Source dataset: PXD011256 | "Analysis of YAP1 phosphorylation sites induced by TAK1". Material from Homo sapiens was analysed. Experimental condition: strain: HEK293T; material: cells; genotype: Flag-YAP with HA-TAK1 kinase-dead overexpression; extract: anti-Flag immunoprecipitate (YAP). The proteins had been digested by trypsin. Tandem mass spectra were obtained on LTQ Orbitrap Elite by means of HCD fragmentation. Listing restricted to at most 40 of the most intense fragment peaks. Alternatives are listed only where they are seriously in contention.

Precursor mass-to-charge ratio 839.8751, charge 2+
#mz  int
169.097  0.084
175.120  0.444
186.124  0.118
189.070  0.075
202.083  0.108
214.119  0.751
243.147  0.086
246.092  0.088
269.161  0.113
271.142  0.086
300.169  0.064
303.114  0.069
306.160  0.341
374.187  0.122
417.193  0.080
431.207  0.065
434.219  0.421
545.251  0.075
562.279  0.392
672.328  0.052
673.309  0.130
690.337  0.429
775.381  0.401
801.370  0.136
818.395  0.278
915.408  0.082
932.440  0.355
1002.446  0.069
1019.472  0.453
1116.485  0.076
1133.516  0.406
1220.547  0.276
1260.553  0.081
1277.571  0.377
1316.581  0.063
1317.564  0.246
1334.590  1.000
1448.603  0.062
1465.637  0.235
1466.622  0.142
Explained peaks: {"y1": 175.12, "y2": 306.16, "y3": 434.22, "y4": 562.28, "y5": 690.34, "y6": 818.40, "y7": 932.44, "y8": 1019.47, "y9": 1133.52, "y10": 1220.55, "y11": 1277.57, "y12": 1334.59, "y13": 1465.64, "b3": 214.12, "y3-NH3": 417.19, "y4-NH3": 545.25, "y5-NH3": 673.31, "y6-NH3": 801.37, "y7-NH3": 915.41, "y8-NH3": 1002.45, "y9-NH3": 1116.49, "y11-NH3": 1260.55, "y12-H2O": 1316.58, "y12-NH3": 1317.56, "y13-NH3": 1448.60, "a3": 186.12, "MG internal": 189.07, "SN internal": 202.08, "MGG internal": 246.09}
Assignment: GGVMGGSNSNQQQQMR
Confidence: 0.99
Modified residues: none
Elemental formula: C63H107N25O25S2
Share of listed intensity explained: 86%
Bonds covered: 13 of 15
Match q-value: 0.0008
Protein match: Transcriptional coactivator YAP1 (YAP1, P46937)
Position in protein: 292-307
Organism: Homo sapiens
Neutral mass: 1677.736 Da
Termini: one end was not made by the enzyme